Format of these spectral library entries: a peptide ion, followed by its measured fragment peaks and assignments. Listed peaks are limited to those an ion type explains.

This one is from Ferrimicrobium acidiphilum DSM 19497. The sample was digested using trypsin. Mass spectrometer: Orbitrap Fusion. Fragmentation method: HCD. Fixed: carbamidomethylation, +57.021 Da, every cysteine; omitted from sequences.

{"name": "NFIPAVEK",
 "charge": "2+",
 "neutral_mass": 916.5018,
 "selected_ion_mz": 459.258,
 "masses": [120.081, 147.113, 169.097, 234.124, 245.092, 258.145, 262.119, 268.166, 272.161, 276.156, 357.192, 358.177, 375.207, 397.208, 446.261, 525.302, 543.314, 638.385, 656.398, 803.466],
 "heights": [901, 249, 554, 5342, 262, 374, 2759, 584, 817, 623, 242, 199, 1497, 1075, 359, 254, 10000, 191, 4128, 355],
 "ion": ["immonium F", "y1", "PA internal", "a2", "b2-NH3", "y2-H2O", "b2", "PAV internal", "y5^2", "y2", "b3-H2O", "b3-NH3", "b3", "PAVE internal", "y4", "y5-H2O", "y5", "y6-H2O", "y6", "y7"]}
Reliability: 99%

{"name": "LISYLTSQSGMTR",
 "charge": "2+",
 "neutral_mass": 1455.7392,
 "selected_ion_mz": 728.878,
 "masses": [175.118, 199.180, 201.125, 223.107, 227.175, 251.104, 276.167, 296.197, 314.209, 346.178, 364.185, 449.273, 459.263, 464.228, 477.272, 551.261, 606.788, 679.318, 766.350, 849.392, 867.400, 980.485, 1143.537, 1212.567, 1230.578],
 "heights": [298, 3540, 296, 725, 1542, 834, 304, 930, 628, 447, 997, 563, 958, 634, 403, 1078, 461, 831, 3040, 443, 8994, 4019, 2061, 431, 10000],
 "ion": ["y1", "a2", "IS internal", "SY-CO internal", "b2", "SY internal", "y2", "b3-H2O", "b3", "ISY-H2O internal", "ISY internal", "a4", "b4-H2O", "y4", "b4", "y5", "y11-H2O^2", "y6", "y7", "y8-H2O", "y8", "y9", "y10", "y11-H2O", "y11"]}
Reliability: 99%

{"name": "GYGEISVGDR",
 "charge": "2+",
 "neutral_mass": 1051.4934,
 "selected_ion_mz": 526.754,
 "masses": [136.076, 159.077, 175.119, 187.071, 193.097, 221.092, 243.133, 278.114, 290.147, 300.156, 323.681, 330.141, 347.168, 350.135, 379.162, 389.146, 407.157, 407.706, 429.210, 446.237, 492.247, 517.750, 520.240, 533.269, 646.353, 757.384, 775.396, 814.406, 832.417],
 "heights": [2350, 190, 892, 1172, 6904, 2194, 134, 1476, 159, 387, 232, 341, 1432, 299, 694, 223, 830, 134, 139, 1193, 462, 1490, 141, 7231, 6050, 141, 1511, 531, 10000],
 "ion": ["immonium Y", "GE-CO internal", "y1", "GE internal", "a2", "b2", "EI internal", "b3", "y2", "GEI internal", "y6^2", "y3-NH3", "y3", "YGE internal", "a4", "b4-H2O", "b4", "y8-H2O^2", "y4-NH3", "y4", "a5", "parent-H2O^2", "b5", "y5", "y6", "y7-H2O", "y7", "y8-H2O", "y8"]}
Reliability: 99%